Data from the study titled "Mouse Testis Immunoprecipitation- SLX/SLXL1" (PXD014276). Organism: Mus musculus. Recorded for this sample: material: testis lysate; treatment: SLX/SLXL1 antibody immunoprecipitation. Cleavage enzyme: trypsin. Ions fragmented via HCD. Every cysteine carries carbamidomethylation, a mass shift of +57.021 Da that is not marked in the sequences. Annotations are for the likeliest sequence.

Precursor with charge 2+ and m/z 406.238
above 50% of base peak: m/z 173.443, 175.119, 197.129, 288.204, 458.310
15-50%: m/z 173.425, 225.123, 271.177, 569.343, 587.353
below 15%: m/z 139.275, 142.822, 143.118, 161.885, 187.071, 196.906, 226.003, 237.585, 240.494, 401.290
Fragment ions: {"175.119": "y1", "288.204": "y2", "401.290": "y3", "458.310": "y4", "587.353": "y5", "225.123": "b2", "271.177": "y2-NH3", "569.343": "y5-H2O", "197.129": "a2", "187.071": "int(EG)"}
Proposed peptide: [-17.0265]-QLEGILR
Posterior probability: 99%
Other contenders: nothing close
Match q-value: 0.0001; Order not shown by the fragments: Q1-L2